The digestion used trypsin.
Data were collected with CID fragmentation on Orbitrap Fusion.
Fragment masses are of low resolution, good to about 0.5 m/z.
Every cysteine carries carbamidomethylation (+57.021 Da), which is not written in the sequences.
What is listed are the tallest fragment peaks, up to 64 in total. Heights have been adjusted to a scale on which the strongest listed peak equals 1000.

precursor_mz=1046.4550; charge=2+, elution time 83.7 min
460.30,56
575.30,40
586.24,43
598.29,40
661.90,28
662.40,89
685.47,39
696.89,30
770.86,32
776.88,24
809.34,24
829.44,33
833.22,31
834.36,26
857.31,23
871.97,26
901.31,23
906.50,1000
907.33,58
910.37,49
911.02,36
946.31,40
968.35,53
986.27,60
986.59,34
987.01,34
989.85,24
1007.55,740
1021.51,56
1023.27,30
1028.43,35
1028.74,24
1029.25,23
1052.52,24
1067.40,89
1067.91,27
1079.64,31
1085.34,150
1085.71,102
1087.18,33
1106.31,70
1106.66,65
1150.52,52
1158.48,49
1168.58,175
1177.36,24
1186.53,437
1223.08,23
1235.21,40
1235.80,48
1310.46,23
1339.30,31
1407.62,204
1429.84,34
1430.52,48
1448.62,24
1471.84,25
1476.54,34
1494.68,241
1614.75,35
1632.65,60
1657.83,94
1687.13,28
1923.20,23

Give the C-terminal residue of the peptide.
R, that is, arginine.

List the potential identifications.
AEAYYSGDEVTPFSDGEVR
Probability: 0.99

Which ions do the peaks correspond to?
906.50,y8
1007.55,y9
1186.53,b11
1494.68,y14
1407.62,y13
1168.58,b11-H2O
1085.34,b10
1657.83,y15
662.40,y6
1067.40,b10-H2O
1106.66,y10
986.27,b9
1632.65,b15
907.33,y8 isotope
460.30,y4
968.35,b9-H2O
1235.80,y11
1430.52,b13
575.30,y5
598.29,b5
685.47,b6
911.02,y16++
1614.75,b15-H2O
809.34,y7
857.31,b8

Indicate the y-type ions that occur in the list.
y4, y5, y6, y7, y8, y9, y10, y11, y13, y14, y15 and y16.

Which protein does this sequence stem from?
Transmembrane protein 231 (AB1Y20_014269, A0AB34IGA4), residues 109 to 127.

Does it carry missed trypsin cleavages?
No missed sites.

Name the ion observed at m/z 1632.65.
The signal at m/z 1632.65 is annotated b15: the first 15 residues (AEAYYSGDEVTPFSD), charge 1+.